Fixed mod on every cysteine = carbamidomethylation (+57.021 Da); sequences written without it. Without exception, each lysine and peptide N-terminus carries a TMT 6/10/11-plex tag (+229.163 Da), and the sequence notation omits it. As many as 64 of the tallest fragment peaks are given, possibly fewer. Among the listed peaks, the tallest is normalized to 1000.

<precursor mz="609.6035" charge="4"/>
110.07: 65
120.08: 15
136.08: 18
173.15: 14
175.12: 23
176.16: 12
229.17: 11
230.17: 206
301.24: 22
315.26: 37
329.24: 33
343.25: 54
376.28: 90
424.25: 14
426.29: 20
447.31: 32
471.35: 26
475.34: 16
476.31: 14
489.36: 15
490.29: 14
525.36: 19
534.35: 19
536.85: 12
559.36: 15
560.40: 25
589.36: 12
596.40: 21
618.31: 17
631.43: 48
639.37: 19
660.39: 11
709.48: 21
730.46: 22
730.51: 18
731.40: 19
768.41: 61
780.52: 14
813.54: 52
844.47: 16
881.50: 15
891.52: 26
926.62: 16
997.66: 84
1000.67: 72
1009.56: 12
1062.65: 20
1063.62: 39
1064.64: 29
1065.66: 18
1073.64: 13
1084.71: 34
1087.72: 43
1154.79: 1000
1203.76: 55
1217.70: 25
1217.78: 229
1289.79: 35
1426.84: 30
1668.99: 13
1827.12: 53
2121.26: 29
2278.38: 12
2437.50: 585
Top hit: VFYELQHSDKPVGTK
Confidence: high
Intensity explained: 20% | Cleavages seen: 11 of 14 | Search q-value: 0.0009 | Protein's organism: Homo sapiens | Observed mass: 2434.385 Da | Residues whose order the peaks leave open: S8-D9, P11-V12, G13-T14
Interpreted peaks:
110.07 H immonium
120.08 F immonium
136.08 Y immonium
230.17 tag ion
301.24 a1
329.24 b1
376.28 y1
476.31 b2
534.35 y3
639.37 b3
730.46 y5
768.41 b4
881.50 b5
1009.56 b6
1087.72 y6
1289.79 y8
1426.84 y9

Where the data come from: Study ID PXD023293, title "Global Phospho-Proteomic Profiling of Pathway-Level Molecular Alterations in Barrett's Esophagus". The sample under study is from Homo sapiens. Digestion protease: trypsin. Acquisition was done on Q Exactive HF-X. Fragments with a clear isotope pattern were recalculated as singly charged ions.